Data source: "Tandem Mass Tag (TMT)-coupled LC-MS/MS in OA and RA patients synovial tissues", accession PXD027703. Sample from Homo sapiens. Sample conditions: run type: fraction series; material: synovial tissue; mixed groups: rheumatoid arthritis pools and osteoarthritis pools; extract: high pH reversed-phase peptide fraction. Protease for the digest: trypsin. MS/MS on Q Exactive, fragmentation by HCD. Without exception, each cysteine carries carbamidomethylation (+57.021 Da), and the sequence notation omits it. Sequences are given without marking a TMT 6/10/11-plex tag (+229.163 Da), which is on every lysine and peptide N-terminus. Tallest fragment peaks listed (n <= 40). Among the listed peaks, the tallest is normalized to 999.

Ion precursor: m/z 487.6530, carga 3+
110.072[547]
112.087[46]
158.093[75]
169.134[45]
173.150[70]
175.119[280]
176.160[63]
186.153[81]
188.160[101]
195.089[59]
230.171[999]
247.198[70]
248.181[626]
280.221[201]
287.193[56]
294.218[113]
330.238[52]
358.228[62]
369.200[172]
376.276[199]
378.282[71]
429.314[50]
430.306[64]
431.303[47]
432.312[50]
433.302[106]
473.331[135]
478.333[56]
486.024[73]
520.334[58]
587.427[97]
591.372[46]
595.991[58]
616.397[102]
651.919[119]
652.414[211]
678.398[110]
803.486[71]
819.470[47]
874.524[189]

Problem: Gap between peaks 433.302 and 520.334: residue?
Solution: gap=87.032; residue=serine (S); residue mass=87.032

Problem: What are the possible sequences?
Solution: KPVSASGK
Assignment confidence: near certain

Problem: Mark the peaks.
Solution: 230.171 is intact tag, 376.276 is y1, 874.524 is y7, 294.218 is b1²⁺, 678.398 is y5, 433.302 is y2, 587.427 is b1, 520.334 is y3, 591.372 is y4